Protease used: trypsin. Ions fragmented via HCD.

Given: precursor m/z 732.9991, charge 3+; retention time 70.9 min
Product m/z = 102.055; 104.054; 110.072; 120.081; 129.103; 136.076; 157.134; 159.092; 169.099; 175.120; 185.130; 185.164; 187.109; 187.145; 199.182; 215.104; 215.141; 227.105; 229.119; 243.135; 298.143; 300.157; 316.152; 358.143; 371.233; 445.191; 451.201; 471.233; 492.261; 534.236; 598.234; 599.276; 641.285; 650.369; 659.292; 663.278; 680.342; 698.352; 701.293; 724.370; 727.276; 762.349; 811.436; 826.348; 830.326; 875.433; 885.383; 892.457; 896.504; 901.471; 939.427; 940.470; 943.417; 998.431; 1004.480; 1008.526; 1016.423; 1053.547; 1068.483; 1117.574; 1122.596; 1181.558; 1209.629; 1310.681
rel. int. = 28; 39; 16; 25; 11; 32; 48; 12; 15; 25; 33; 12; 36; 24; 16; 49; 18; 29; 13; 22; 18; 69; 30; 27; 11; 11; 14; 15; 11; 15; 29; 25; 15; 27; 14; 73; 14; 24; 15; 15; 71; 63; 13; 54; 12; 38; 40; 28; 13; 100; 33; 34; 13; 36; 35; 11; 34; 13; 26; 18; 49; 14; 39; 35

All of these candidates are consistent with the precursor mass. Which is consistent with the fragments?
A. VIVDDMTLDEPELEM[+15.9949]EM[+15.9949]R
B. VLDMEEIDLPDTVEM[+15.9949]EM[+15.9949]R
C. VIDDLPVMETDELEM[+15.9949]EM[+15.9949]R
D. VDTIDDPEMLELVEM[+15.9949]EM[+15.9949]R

Selected: D, VDTIDDPEMLELVEM[+15.9949]EM[+15.9949]R.

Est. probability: 0.99
Marked peaks: 102.055 -> immonium E, 104.054 -> immonium M, 175.120 -> y1, 187.109 -> a2, 215.104 -> b2, 298.143 -> b3-H2O, 316.152 -> b3, 358.143 -> int(PEM), 445.191 -> int(DTID), 451.201 -> y3, 471.233 -> int(PEML), 534.236 -> y4-CH4SO, 598.234 -> y4, 641.285 -> b6-H2O, 659.292 -> b6, 663.278 -> y5-CH4SO, 727.276 -> y5, 762.349 -> y6-CH4SO, 826.348 -> y6, 875.433 -> y7-CH4SO, 885.383 -> b8, 939.427 -> y7, 998.431 -> b9-H2O, 1004.480 -> y8-CH4SO, 1016.423 -> b9, 1068.483 -> y8, 1181.558 -> y9